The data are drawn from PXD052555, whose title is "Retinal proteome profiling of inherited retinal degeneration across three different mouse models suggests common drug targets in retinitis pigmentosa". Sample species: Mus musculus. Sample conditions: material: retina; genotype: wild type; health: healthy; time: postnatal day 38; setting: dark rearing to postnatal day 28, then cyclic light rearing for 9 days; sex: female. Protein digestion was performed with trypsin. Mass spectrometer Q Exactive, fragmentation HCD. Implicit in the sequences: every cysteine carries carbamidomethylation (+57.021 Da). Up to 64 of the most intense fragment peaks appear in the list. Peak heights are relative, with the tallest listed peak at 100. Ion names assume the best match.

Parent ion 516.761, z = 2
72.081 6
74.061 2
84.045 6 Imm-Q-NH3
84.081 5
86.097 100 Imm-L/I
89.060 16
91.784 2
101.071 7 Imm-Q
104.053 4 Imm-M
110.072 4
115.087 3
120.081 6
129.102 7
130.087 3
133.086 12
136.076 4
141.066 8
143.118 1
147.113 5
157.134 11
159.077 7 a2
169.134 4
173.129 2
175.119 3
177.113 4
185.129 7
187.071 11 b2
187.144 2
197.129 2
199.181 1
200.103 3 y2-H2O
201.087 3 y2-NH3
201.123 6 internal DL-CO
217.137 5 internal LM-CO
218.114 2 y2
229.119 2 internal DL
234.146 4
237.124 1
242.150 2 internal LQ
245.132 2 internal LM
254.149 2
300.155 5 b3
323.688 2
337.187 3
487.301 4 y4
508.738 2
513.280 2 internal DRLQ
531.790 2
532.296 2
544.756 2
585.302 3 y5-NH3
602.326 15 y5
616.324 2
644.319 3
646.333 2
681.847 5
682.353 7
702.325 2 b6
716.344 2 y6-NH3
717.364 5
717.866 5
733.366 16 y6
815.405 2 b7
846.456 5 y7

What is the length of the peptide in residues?
It contains 9 residues.

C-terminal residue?
A, that is, alanine.

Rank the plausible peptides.
1. ADLMDRLQA (firm)

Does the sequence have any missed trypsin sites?
1 found, after R6.